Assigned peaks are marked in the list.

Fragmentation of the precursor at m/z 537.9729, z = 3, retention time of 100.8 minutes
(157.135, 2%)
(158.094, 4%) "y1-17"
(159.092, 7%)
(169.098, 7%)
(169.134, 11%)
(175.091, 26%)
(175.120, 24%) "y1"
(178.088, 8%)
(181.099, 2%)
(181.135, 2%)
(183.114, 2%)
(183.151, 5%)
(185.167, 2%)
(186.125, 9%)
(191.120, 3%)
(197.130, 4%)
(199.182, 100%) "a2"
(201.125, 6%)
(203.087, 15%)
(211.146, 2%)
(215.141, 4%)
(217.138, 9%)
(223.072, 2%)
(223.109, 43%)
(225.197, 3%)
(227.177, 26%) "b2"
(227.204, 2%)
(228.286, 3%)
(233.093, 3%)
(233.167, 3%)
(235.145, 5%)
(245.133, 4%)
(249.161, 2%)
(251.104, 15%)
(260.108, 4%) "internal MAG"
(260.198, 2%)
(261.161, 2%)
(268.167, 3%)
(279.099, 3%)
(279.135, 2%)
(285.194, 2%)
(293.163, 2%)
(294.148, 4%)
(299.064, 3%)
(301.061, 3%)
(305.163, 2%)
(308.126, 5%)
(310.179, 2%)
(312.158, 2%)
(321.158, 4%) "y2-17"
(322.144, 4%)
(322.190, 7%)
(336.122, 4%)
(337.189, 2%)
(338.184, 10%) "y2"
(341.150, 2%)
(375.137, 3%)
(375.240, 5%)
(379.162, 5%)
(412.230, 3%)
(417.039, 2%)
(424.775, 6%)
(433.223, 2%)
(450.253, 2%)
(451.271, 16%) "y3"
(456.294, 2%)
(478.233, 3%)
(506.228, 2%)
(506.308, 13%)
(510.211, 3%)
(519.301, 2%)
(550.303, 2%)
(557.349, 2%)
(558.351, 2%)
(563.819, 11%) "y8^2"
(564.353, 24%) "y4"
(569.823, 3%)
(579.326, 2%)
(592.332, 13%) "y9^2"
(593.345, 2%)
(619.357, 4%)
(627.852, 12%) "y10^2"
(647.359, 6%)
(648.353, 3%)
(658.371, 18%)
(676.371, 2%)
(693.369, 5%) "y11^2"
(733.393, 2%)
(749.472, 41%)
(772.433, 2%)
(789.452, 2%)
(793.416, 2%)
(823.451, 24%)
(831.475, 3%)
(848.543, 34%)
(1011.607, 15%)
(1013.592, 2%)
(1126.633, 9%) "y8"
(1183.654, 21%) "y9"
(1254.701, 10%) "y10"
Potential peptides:
1. LIMAGNYVK(cm)IIYR (confidence 35%)
2. LIMAGNYVK(cm)LIYR (confidence 35%)
I/L variants: identical fragment masses.
Neutral mass: 1610.897 Da

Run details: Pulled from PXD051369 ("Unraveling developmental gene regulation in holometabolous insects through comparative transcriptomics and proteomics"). Sample source (organism): Bombyx mori. The enzyme used for digestion was trypsin. Precursors were fragmented using HCD; instrument: Orbitrap Exploris 480.